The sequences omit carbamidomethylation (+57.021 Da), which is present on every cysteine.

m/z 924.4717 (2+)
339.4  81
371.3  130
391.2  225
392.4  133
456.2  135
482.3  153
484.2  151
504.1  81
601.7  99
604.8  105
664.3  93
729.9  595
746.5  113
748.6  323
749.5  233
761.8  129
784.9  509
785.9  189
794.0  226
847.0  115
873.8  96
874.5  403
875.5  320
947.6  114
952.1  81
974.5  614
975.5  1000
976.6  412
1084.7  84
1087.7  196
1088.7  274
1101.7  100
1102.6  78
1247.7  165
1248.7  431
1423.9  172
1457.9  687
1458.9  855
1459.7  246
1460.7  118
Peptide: YVQPICLPEPNYNLK
Probability correct: 90%
Calculated mass: 1846.9288 Da; Cleavages seen: 5 of 14; Measured neutral mass: 1846.929 Da; Order not fixed by the main ion series: Y1-Q3, P4-I5, P8-E9, P10-K15
Interpreted peaks: 748.6 -> y_6, 974.5 -> y_8, 1087.7 -> y_9, 1247.7 -> y_10, 1457.9 -> y_12, 391.2 -> b_3, 874.5 -> b_7

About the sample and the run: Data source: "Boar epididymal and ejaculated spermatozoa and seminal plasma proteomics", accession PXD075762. Derived from Sus scrofa domesticus. Conditions of this sample: strain: Pietrain; material: epididymal spermatozoa; health: mature fertile; fraction: gel band 18; extract: SDS extraction, SDS-PAGE in-gel tryptic digest. The protease here was trypsin. Mass spectrometer LTQ Orbitrap Velos, fragmentation CID. Fragment m/z values are accurate only to about 0.5.